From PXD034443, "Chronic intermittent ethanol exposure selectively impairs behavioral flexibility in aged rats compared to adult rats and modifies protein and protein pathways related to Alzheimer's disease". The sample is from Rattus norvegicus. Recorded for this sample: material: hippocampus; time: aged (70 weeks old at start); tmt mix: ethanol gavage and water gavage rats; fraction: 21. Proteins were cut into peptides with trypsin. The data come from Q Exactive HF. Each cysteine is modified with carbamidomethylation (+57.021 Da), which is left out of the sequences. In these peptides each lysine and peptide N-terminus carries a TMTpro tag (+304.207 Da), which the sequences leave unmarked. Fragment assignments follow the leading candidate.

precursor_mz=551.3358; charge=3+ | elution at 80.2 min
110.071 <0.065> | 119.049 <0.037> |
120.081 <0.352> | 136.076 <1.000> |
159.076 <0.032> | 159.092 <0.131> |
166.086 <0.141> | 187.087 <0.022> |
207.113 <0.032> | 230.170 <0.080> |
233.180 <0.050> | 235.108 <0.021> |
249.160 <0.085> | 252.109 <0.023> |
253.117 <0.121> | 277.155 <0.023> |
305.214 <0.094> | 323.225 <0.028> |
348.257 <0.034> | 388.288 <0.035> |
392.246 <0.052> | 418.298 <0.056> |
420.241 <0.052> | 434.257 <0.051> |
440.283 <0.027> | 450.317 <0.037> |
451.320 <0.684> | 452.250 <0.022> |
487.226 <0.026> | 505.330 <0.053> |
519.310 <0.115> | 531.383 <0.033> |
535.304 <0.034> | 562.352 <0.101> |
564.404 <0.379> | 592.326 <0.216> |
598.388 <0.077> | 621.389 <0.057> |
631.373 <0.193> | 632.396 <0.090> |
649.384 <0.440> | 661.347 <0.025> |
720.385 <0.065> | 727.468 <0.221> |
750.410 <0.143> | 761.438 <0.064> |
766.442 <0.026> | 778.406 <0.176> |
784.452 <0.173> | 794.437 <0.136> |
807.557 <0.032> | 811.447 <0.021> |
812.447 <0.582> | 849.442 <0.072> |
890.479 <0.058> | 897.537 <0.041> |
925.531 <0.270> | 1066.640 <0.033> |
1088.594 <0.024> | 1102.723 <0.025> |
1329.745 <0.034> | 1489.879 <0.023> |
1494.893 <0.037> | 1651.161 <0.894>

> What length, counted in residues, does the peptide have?
9 residues.

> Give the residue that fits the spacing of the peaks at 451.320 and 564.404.
The gap amounts to 113.084; the matching residue is leucine or isoleucine (L/I) at residue mass 113.084.

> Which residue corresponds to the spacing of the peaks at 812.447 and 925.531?
The difference is 113.084, which corresponds to leucine or isoleucine (L/I), residue mass 113.084.

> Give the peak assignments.
451.320  y1
564.404  y2
727.468  y3
392.246  b1
505.330  b2
562.352  b3
649.384  b4
812.447  b5
925.531  b6
1088.594  b7
631.373  b4-H2O
794.437  b5-H2O
621.389  a4
784.452  a5
897.537  a6
249.160  int. YL-CO
277.155  int. YL
136.076  immonium Y
305.214  cleaved tag

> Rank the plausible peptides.
- SLGSYLYLK, probability 0.99